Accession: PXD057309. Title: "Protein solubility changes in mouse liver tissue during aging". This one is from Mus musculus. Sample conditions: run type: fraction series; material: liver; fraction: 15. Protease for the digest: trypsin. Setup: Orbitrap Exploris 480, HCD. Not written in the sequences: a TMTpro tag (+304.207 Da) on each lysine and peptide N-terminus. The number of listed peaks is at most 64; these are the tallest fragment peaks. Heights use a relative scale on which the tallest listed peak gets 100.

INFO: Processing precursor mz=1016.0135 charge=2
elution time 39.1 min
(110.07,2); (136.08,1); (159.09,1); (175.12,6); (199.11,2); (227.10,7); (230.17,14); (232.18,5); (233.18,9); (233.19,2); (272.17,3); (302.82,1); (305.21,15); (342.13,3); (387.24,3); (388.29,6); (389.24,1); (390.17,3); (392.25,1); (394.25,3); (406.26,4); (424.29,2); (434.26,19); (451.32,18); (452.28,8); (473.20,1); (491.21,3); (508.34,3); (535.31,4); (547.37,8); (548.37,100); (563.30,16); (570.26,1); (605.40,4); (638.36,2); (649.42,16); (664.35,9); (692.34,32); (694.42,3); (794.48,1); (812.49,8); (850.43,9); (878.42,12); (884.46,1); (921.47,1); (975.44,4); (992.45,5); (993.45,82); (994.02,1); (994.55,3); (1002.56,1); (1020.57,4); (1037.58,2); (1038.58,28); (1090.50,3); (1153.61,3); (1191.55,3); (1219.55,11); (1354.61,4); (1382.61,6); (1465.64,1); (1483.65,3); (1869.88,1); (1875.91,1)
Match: EEEWDPEYTPK
Confidence: very strong, 99%
Formula: C80[13C]14H137N15[15N]4O30 | Monoisotopic mass: 2030.0130 Da | Error: -0.3 ppm | Explained intensity: 81% | Cleavages seen: 10 of 10 | Measured neutral mass: 2030.012 Da | Order not shown by the fragments: none
Peak identities:
(110.07,2) <?>; (136.08,1) <imm Y>; (159.09,1) <imm W>; (175.12,6) <?>; (199.11,2) <internal TP>; (227.10,7) <internal PE>; (230.17,14) <?>; (232.18,5) <?>; (233.18,9) <?>; (233.19,2) <?>; (272.17,3) <?>; (302.82,1) <?>; (305.21,15) <cleaved tag>; (342.13,3) <internal DPE>; (387.24,3) <?>; (388.29,6) <?>; (389.24,1) <?>; (390.17,3) <internal PEY>; (392.25,1) <?>; (394.25,3) <?>; (406.26,4) <a1>; (424.29,2) <?>; (434.26,19) <b1>; (451.32,18) <y1>; (452.28,8) <?>; (473.20,1) <?>; (491.21,3) <internal PEYT>; (508.34,3) <?>; (535.31,4) <a2>; (547.37,8) <?>; (548.37,100) <y2>; (563.30,16) <b2>; (570.26,1) <?>; (605.40,4) <?>; (638.36,2) <?>; (649.42,16) <y3>; (664.35,9) <a3>; (692.34,32) <b3>; (694.42,3) <?>; (794.48,1) <y4-18>; (812.49,8) <y4>; (850.43,9) <a4>; (878.42,12) <b4>; (884.46,1) <?>; (921.47,1) <?>; (975.44,4) <b5-18>; (992.45,5) <?>; (993.45,82) <b5>; (994.02,1) <?>; (994.55,3) <?>; (1002.56,1) <?>; (1020.57,4) <y6-18>; (1037.58,2) <?>; (1038.58,28) <y6>; (1090.50,3) <b6>; (1153.61,3) <y7>; (1191.55,3) <a7>; (1219.55,11) <b7>; (1354.61,4) <a8>; (1382.61,6) <b8>; (1465.64,1) <b9-18>; (1483.65,3) <b9>; (1869.88,1) <?>; (1875.91,1) <?>